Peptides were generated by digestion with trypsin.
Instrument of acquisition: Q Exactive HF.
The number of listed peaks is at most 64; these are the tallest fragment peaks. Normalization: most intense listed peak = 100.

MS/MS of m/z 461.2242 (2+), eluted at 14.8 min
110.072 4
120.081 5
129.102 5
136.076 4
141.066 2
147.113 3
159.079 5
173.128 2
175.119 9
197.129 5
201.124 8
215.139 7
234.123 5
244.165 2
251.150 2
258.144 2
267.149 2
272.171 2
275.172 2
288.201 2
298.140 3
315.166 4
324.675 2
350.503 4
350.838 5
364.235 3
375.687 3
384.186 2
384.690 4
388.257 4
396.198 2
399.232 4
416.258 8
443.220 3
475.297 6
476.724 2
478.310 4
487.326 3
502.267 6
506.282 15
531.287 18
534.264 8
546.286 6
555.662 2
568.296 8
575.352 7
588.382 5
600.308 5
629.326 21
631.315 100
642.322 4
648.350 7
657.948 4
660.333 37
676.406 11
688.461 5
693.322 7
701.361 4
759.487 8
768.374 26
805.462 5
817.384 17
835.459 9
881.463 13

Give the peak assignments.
{"y1 +R": 175.12, "y2 +I": 288.20, "y3 +Q": 416.26, "y4 +D": 531.29, "y5 +E": 660.33, "y3-NH3": 399.23, "y5-H2O": 642.32, "a2": 234.12, "immonium F": 120.08}

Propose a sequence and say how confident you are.
NFEDQIR
Probability: 95%

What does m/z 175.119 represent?
Peak m/z 175.119 -> y1: the last residue (R), charge 1+.

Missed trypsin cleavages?
No site was missed.

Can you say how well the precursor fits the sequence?
Computed m/z 461.2249, giving -1.5 ppm error.